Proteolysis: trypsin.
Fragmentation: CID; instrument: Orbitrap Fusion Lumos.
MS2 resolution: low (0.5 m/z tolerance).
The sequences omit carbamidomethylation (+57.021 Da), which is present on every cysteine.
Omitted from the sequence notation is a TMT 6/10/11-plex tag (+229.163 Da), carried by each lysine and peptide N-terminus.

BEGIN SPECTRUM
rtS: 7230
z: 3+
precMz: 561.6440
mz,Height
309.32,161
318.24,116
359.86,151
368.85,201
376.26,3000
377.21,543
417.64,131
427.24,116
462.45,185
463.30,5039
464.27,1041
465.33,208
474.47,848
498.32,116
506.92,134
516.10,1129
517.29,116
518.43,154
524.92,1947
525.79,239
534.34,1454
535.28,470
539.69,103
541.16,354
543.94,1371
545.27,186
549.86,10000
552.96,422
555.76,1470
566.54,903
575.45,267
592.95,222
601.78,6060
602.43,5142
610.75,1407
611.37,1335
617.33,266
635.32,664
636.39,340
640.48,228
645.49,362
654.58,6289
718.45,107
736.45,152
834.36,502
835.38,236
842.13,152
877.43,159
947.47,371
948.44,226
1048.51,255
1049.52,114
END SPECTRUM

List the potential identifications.
DLSSSDLTTASK
Chance of being right: 0.99

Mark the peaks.
  368.85 y_5^2
  376.26 y_1
  377.21 y_1 M+1
  463.30 y_2
  464.27 y_2 M+1
  474.47 b_7^2
  524.92 b_8^2
  534.34 y_3
  535.28 y_3 M+1
  555.76 prec-H2O^3
  566.54 b_9-H2O^2
  575.45 b_9^2
  601.78 b_10-H2O^2
  610.75 b_10^2
  617.33 y_4-H2O
  635.32 y_4
  636.39 y_4 M+1
  645.49 b_11-H2O^2
  654.58 b_11^2
  834.36 b_6
  835.38 b_6 M+1
  947.47 b_7
  948.44 b_7 M+1
  1048.51 b_8
  1049.52 b_8 M+1

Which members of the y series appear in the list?
y1, y2, y3, y4 and y5.

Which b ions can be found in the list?
b6, b7, b8, b9, b10 and b11.

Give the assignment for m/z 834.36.
The peak at m/z 834.36 belongs to b_6, i.e. the first 6 residues (DLSSSD), charge 1+.

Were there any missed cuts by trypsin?
No, none.